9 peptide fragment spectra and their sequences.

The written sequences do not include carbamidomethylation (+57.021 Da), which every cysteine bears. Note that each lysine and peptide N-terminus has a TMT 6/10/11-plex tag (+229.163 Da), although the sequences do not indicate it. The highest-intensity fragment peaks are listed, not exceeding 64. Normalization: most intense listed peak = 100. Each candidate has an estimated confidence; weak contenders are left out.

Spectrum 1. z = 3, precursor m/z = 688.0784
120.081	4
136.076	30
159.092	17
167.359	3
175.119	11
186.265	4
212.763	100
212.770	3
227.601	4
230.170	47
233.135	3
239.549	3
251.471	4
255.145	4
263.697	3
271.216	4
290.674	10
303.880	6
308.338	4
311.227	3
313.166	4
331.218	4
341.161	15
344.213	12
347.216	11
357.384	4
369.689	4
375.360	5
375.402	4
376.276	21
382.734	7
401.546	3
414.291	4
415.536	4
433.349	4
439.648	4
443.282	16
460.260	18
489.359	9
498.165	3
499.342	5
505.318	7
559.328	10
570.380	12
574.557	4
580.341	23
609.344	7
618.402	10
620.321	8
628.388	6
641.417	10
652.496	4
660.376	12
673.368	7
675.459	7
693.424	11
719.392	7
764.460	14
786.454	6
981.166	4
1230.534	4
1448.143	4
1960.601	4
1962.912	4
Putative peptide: NVHLAPGWLVQLEK (high)
Backbone bonds with an ion: 8 of 13
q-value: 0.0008
Ions assigned: y1 at 376.276; y2 at 505.318; y3 at 618.402; b1 at 344.213; b2 at 443.282; b3 at 580.341; b3 2+ at 290.674; b4 at 693.424; b4 2+ at 347.216; b5 at 764.460; b5 2+ at 382.734; internal PGW at 341.161; imm(W) at 159.092; tag ion at 230.170

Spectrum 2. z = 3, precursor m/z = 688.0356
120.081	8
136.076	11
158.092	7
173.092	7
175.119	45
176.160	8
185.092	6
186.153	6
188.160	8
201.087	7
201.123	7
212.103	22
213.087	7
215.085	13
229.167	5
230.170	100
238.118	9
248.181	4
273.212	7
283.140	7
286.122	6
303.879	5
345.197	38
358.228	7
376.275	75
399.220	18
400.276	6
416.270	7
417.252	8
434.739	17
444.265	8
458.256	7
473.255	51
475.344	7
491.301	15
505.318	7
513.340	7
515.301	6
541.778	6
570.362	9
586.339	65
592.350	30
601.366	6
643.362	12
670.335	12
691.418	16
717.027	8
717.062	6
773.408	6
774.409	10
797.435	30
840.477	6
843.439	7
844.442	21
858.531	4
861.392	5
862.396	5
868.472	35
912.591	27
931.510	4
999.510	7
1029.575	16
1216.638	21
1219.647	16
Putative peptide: QDLPNAMTAAEVTDK (high)
Backbone bonds with an ion: 10 of 14
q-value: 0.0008
Ions assigned: y1 at 376.275; y2 at 491.301; y3 at 592.350; y4 at 691.418; b1 at 358.228; b2 at 473.255; b3 at 586.339; b5 at 797.435; b6 at 868.472; b7 at 999.510; a6 at 840.477; internal PNA at 283.140; tag ion at 230.170

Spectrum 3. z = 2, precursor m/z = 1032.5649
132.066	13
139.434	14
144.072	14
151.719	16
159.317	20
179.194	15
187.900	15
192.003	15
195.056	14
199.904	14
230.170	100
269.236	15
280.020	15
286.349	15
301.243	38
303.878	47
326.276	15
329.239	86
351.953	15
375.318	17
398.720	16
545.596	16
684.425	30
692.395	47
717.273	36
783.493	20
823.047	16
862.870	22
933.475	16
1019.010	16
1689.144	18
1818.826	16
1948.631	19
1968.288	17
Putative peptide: VINQVLTEMDGMGAK (fairly high)
Backbone bonds with an ion: 4 of 14
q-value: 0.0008
Ions assigned: y5 at 692.395; b1 at 329.239; b4 at 684.425; b5 at 783.493; a1 at 301.243; tag ion at 230.170

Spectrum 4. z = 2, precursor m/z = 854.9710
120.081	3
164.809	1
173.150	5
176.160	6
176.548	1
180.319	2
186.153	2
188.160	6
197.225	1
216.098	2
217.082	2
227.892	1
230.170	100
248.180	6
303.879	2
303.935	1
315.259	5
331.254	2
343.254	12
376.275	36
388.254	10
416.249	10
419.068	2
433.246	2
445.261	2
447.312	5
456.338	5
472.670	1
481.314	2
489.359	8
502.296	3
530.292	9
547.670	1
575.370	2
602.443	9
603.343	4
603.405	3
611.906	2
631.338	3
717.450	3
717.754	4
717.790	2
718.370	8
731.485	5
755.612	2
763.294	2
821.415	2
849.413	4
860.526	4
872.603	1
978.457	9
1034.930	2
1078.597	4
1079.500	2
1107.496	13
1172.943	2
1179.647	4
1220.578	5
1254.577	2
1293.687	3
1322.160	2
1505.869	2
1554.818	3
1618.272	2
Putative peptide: WNTSMEELLK (high)
Backbone bonds with an ion: 9 of 9
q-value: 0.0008
Ions assigned: y1 at 376.275; y2 at 489.359; y3 at 602.443; y4 at 731.485; y5 at 860.526; y7 at 1078.597; y8 at 1179.647; y9 at 1293.687; b1 at 416.249; b2 at 530.292; b3 at 631.338; b4 at 718.370; b5 at 849.413; b6 at 978.457; b7 at 1107.496; b8 at 1220.578; a1 at 388.254; a2 at 502.296; a3 at 603.343; a5 at 821.415; a7 at 1079.500; internal NT at 216.098; tag ion at 230.170

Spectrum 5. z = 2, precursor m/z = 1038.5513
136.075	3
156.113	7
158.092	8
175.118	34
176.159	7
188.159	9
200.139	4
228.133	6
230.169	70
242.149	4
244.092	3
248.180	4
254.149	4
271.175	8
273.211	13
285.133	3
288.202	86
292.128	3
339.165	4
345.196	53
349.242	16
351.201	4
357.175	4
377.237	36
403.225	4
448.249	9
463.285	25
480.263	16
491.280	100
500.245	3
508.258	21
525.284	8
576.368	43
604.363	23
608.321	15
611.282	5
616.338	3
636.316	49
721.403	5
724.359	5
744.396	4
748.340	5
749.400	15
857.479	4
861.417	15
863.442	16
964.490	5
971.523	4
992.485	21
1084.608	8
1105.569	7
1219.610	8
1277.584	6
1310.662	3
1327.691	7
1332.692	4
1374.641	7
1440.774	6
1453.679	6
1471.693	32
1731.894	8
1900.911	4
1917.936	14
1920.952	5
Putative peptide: DYQINELNIQVNDLR (high)
Backbone bonds with an ion: 13 of 14
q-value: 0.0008
Ions assigned: y1 at 175.118; y2 at 288.202; y3 at 403.225; y5 at 616.338; y6 at 744.396; y7 at 857.479; y8 at 971.523; y9 at 1084.608; y11 at 1327.691; y12 at 1440.774; y14 at 1731.894; b1 at 345.196; b2 at 508.258; b3 at 636.316; b4 at 749.400; b5 at 863.442; b6 at 992.485; b7 at 1105.569; b8 at 1219.610; b9 at 1332.692; y1-NH3 at 158.092; y2-NH3 at 271.175; y4-NH3 at 500.245; y11-NH3 at 1310.662; a2 at 480.263; a3 at 608.321; a4 at 721.403; a6 at 964.490; internal IN-CO at 200.139; internal IN at 228.133; internal QI at 242.149; internal NE at 244.092; internal YQ at 292.128; internal INE-H2O at 339.165; internal INE at 357.175; imm(Y) at 136.075; tag ion at 230.169

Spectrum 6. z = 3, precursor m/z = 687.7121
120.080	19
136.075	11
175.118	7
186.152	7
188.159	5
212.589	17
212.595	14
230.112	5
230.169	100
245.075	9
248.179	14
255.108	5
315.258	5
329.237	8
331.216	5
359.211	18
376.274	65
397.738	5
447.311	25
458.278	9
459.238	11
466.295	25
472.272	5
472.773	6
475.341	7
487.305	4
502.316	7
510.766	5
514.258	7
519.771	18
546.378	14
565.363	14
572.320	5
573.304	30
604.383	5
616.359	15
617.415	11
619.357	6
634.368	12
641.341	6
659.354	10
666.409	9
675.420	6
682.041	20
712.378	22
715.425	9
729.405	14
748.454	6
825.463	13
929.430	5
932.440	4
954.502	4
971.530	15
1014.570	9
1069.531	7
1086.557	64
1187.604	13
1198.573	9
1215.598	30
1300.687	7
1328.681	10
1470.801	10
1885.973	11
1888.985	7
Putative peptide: VHVTQEDFQMAVAK (high)
Backbone bonds with an ion: 11 of 13
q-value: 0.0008
Ions assigned: y1 at 376.274; y2 at 447.311; y3 at 546.378; y4 at 617.415; y5 at 748.454; b1 at 329.237; b2 at 466.295; b3 at 565.363; b4 at 666.409; b5 2+ at 397.738; b7 2+ at 519.771; b7-H2O 2+ at 510.766; imm(F) at 120.080; tag ion at 230.169

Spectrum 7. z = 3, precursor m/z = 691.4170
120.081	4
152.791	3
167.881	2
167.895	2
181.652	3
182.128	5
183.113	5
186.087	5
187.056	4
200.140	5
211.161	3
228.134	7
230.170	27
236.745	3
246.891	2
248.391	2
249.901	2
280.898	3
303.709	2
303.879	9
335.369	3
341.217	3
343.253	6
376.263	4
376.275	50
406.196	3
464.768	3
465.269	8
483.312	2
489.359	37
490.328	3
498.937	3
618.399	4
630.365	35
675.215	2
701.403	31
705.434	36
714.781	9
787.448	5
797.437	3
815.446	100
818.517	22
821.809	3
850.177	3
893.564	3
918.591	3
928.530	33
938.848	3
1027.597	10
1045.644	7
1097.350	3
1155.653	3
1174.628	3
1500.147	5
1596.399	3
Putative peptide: LASEANIVQVLSELK (high)
Backbone bonds with an ion: 12 of 14
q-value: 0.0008
Ions assigned: y1 at 376.275; y2 at 489.359; y3 at 618.399; y4 at 705.434; y5 at 818.517; y7 at 1045.644; b1 at 343.253; b4 at 630.365; b5 at 701.403; b6 at 815.446; b7 at 928.530; b8 at 1027.597; b9 at 1155.653; b3-H2O at 483.312; b6-H2O at 797.437; a6 at 787.448; internal AN at 186.087; internal NI-CO at 200.140; internal NI at 228.134; internal IVQ at 341.217; tag ion at 230.170

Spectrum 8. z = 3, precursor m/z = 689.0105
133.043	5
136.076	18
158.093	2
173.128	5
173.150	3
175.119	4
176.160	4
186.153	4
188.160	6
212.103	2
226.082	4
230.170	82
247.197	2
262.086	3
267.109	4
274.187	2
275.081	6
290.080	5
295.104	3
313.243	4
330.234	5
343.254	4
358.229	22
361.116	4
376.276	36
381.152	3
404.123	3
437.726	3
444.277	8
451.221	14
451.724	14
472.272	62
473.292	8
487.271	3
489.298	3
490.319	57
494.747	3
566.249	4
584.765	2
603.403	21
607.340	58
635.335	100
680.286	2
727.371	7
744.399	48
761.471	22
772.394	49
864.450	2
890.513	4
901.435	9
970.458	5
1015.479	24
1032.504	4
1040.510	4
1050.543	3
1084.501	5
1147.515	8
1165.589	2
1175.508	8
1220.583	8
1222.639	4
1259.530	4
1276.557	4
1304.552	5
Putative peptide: QNYHENCEASINK (high)
Backbone bonds with an ion: 11 of 12
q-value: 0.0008
Ions assigned: y1 at 376.276; y2 at 490.319; y3 at 603.403; y5 at 761.471; y6 at 890.513; y7 at 1050.543; b1 at 358.229; b2 at 472.272; b3 at 635.335; b4 at 772.394; b5 at 901.435; b5 2+ at 451.221; b6 at 1015.479; b7 at 1175.508; b8 at 1304.552; y2-NH3 at 473.292; a1 at 330.234; a2 at 444.277; a3 at 607.340; a4 at 744.399; a7 at 1147.515; a8 at 1276.557; internal CE-CO at 262.086; internal HE at 267.109; internal NC at 275.081; internal CE at 290.080; internal CEA at 361.116; internal HEN at 381.152; internal ENC at 404.123; imm(C(cam)) at 133.043; imm(Y) at 136.076; tag ion at 230.170; b5 2+ isotope at 451.724

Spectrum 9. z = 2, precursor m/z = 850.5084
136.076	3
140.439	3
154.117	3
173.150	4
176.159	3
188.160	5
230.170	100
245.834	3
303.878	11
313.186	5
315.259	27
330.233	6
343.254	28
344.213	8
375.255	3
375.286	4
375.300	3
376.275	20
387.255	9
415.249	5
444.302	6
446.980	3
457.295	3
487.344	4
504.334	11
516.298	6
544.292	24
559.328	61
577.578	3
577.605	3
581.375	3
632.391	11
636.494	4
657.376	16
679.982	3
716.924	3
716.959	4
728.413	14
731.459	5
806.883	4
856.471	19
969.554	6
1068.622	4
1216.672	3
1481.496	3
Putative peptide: NAELAQLVQQK (high)
Backbone bonds with an ion: 10 of 10
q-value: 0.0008
Ions assigned: y1 at 376.275; y2 at 504.334; y3 at 632.391; y4 at 731.459; b1 at 344.213; b2 at 415.249; b3 at 544.292; b4 at 657.376; b5 at 728.413; b6 at 856.471; b7 at 969.554; b8 at 1068.622; a2 at 387.255; a3 at 516.298; internal LAQ at 313.186; tag ion at 230.170

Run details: Protease used: trypsin. The data come from Q Exactive HF. The peak lists were processed by MaxQuant, which moves fragments of known charge to their 1+ m/z.